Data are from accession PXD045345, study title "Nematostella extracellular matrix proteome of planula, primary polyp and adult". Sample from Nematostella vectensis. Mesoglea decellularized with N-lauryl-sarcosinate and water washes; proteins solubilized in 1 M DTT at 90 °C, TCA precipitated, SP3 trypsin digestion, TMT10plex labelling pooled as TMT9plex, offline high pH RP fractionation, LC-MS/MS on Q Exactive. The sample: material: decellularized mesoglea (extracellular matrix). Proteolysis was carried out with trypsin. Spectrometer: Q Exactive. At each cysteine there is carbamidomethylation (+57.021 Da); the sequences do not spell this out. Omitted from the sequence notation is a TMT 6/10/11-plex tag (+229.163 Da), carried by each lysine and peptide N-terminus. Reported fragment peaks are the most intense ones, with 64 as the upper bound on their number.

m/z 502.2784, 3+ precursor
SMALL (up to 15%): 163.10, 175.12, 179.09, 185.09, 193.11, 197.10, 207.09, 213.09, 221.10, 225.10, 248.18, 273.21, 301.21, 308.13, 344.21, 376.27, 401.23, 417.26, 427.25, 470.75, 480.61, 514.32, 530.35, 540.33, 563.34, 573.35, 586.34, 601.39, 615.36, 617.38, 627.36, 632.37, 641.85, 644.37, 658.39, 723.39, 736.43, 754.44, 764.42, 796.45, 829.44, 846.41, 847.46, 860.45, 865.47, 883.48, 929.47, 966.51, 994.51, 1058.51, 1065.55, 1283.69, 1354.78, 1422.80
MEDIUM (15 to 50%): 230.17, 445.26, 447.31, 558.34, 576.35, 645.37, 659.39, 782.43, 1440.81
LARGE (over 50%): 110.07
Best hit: NTISHM[Oxidation]EAK (very strong)
Chemical formula: C58[13C]8H111N15[15N]2O20S; Precursor error: +0.8 ppm; Source protein: Vacuolar protein sorting-associated protein 35 (NEMVEDRAFT_v1g161846, A7RRD4); Position in protein: 744-752; Precursor neutral mass: 1503.813 Da; Residues the ladder does not order: none
Matched peaks: 110.07 immonium H, 197.10 int(SH-CO), 207.09 int(SH-H2O), 225.10 int(SH), 230.17 tag ion, 344.21 b(1), 376.27 y(1), 417.26 a(2), 427.25 b(2)-H2O, 445.26 b(2), 447.31 y(2), 530.35 a(3), 540.33 b(3)-H2O, 558.34 b(3), 576.35 y(3), 617.38 a(4), 627.36 b(4)-H2O, 645.37 b(4), 659.39 y(4)-CH4SO, 723.39 y(4), 754.44 a(5), 764.42 b(5)-H2O, 782.43 b(5), 796.45 y(5)-CH4SO, 860.45 y(5), 865.47 b(6)-CH4SO, 883.48 y(6)-CH4SO, 929.47 b(6), 994.51 b(7)-CH4SO, 1058.51 b(7), 1065.55 b(8)-CH4SO